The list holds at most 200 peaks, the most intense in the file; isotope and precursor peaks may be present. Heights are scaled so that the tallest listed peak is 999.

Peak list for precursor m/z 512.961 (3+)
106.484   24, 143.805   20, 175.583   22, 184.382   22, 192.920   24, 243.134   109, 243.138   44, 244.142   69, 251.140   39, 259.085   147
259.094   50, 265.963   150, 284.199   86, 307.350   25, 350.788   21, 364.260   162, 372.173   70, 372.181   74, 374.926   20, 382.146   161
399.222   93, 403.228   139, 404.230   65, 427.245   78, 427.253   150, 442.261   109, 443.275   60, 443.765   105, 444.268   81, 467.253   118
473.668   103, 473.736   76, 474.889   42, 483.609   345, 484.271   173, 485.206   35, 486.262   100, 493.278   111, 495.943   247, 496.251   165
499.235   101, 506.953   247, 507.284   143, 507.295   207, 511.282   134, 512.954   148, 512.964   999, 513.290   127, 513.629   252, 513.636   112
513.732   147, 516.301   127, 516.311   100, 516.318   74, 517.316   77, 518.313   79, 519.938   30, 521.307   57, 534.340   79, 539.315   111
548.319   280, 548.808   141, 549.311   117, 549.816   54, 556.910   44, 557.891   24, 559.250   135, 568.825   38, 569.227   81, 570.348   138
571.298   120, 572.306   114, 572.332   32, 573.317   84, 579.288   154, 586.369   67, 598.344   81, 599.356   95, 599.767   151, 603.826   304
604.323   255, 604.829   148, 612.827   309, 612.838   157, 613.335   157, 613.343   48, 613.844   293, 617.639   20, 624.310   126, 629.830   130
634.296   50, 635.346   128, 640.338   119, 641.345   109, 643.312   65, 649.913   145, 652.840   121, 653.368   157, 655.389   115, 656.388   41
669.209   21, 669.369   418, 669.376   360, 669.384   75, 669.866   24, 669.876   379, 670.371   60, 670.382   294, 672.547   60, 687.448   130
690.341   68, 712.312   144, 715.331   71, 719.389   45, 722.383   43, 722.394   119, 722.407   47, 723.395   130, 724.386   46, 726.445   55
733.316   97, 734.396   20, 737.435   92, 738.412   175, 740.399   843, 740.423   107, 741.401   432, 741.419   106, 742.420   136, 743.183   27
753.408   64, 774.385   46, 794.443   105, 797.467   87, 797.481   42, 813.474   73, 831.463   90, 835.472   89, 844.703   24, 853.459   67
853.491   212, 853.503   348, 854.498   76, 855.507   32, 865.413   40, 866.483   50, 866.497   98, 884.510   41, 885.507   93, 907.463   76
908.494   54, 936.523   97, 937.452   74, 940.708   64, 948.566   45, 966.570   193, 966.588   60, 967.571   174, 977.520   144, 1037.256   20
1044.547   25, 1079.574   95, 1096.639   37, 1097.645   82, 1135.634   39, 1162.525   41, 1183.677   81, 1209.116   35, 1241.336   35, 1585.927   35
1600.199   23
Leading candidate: AKLEELISHILDR - confident
Modified residues: none; Molecular formula: C68H117N19O21; Cleavages seen: 9 of 12; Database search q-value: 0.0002; Protein match: Chaperone protein DnaK (dnaK, A0ABY6HR90); Position in protein: 289-301; Organism: Candidatus Lokiarchaeum; Precursor neutral mass: 1535.861 Da
Annotated peaks: 372.173: int(LEE), 403.228: y(3), 404.230: y(3) M+1, 427.245: y(7)++, 442.261: b(4), 506.953: parent-H2O+++, 507.284: parent-H2O+++ M+1, 507.295: parent-NH3+++, 511.282: b(9)++, 512.964: parent+++, 516.311: y(4), 539.315: y(9)-H2O++, 548.319: y(9)++, 571.298: b(5), 603.826: y(10)-H2O++, 604.323: y(10)-H2O++ M+1, 604.829: y(10)-H2O++ M+2, 612.838: y(10)++, 613.335: y(10)++ M+1, 613.343: y(10)++ M+1, 635.346: y(5)-H2O, 653.368: y(5), 669.376: y(11)++, 669.876: y(11)++ M+1, 670.382: y(11)++ M+2, 722.394: y(6)-H2O, 740.399: y(6), 741.401: y(6) M+1, 797.467: b(7), 835.472: y(7)-H2O, 853.491: y(7), 854.498: y(7) M+1, 855.507: y(7) M+2, 866.497: b(8)-H2O, 884.510: b(8), 948.566: y(8)-H2O, 966.570: y(8), 967.571: y(8) M+1

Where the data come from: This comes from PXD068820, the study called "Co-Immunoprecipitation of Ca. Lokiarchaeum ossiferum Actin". The sample originates from Candidatus Lokiarchaeum ossiferum. Sample details: material: formaldehyde-crosslinked cell lysate; treatment: anti-Lokiactin antibody pull-down; extract: immunoprecipitation, on-bead digest. Protein cleavage by trypsin. Instrument for these spectra: timsTOF HT.